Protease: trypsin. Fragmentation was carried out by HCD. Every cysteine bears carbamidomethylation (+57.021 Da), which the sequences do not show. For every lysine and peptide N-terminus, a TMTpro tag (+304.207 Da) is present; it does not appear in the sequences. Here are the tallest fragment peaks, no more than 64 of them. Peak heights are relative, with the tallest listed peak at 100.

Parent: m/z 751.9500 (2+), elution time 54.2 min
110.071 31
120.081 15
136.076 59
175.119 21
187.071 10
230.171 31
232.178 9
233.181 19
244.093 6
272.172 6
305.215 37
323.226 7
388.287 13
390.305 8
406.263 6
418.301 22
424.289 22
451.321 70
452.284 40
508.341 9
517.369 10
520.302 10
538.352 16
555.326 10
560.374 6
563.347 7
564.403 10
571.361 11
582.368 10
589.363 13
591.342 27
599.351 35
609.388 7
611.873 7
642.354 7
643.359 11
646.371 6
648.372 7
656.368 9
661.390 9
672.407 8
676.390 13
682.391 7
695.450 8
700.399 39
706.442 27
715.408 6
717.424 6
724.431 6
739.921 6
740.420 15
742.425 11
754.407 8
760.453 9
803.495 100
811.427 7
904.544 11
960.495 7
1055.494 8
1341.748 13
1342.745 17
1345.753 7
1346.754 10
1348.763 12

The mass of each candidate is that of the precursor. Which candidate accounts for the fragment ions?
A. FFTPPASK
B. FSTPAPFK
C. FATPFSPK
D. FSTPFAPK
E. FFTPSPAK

A, that is, FFTPPASK.

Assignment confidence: 99%
Annotation: 120.081: F immonium, 305.215: tag ion, 424.289: a1, 451.321: y1, 452.284: b1, 538.352: y2, 571.361: a2, 599.351: b2, 609.388: y3, 672.407: a3, 682.391: b3-H2O, 700.399: b3, 706.442: y4, 803.495: y5, 904.544: y6